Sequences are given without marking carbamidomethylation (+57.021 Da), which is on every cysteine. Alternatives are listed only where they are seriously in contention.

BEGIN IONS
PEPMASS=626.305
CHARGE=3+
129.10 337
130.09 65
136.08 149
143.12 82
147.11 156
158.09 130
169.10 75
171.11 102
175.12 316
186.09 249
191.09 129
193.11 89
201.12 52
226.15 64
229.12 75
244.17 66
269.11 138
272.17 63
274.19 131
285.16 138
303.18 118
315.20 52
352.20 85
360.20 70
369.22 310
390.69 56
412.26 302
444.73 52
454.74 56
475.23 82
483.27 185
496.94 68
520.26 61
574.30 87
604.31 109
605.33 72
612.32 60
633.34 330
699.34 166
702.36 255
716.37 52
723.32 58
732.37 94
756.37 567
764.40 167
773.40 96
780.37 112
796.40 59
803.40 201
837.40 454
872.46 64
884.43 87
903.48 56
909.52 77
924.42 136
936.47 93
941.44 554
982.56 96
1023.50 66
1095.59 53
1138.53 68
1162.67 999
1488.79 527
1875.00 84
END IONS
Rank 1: KGGYGGLM[+15.9949]GVGQGSENPPR
Certainty: 0.99
Alternatives: none
Calculated mass: 1875.8897 Da
Explained intensity: 48%
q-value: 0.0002
Order taken from the database: K1-G6
Peak annotations: [(175.12, "y1"), (272.17, "y2"), (369.22, "y3"), (483.27, "y4"), (612.32, "y5"), (699.34, "y6"), (756.37, "y7"), (884.43, "y8"), (941.44, "y9"), (520.26, "b6"), (633.34, "b7"), (780.37, "b8"), (390.69, "b8^2"), (837.40, "b9"), (936.47, "b10"), (158.09, "y1-17"), (352.20, "y3-17"), (924.42, "y9-17"), (1023.50, "y10-17"), (169.10, "b2-17"), (773.40, "b9-64"), (872.46, "b10-64"), (143.12, "internal GL-28"), (171.11, "internal GL"), (186.09, "internal GQ"), (285.16, "internal VGQ"), (136.08, "Y immonium")]

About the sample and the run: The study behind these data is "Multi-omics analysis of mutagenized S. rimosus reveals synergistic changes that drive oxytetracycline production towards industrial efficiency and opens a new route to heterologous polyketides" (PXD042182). The sample material stems from Streptomyces rimosus subsp. rimosus. Sample details: material: cells. Enzyme used for proteolysis: trypsin. Instrument | Q Exactive HF. The software merged each recognised isotope cluster into one peak at charge 1.